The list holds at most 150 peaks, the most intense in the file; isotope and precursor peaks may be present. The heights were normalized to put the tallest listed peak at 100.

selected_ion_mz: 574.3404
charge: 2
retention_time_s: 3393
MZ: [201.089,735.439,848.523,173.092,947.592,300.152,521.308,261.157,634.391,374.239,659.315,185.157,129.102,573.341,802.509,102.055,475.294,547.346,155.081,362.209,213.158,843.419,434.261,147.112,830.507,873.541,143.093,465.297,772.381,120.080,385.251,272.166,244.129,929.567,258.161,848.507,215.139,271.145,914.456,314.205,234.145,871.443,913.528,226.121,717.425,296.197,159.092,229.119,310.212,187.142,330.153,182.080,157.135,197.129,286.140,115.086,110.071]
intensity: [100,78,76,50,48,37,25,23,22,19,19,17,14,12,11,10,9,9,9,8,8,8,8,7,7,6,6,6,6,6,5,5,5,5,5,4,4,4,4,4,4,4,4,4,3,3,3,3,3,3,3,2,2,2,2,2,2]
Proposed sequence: AEVLTLFLNK (99%)
Theoretical neutral mass: 1146.6649 Da; Precursor error: +1.2 ppm; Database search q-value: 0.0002; Observed mass: 1146.666 Da; Residues whose order the peaks leave open: A1-E2
Assigned peaks: 201.089 [b2], 735.439 [y6], 848.523 [y7], 173.092 [a2], 947.592 [y8], 300.152 [b3], 521.308 [y4], 261.157 [y2], 634.391 [y5], 374.239 [y3], 129.102 [y1-H2O], 102.055 [Imm-E], 475.294 [internal-LTLF], 362.209 [internal-TLF], 213.158 [internal-VL], 147.112 [y1], 830.507 [y7-H2O], 465.297 [y8-H2O++], 120.080 [Imm-F], 244.129 [y2-NH3], 215.139 [internal-LT], 314.205 [internal-VLT], 717.425 [y6-H2O], 296.197 [internal-VLT-H2O], 229.119 [internal-EV], 187.142 [internal-LT-CO], 197.129 [internal-LT-H2O]

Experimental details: The peptides result from digestion with trypsin.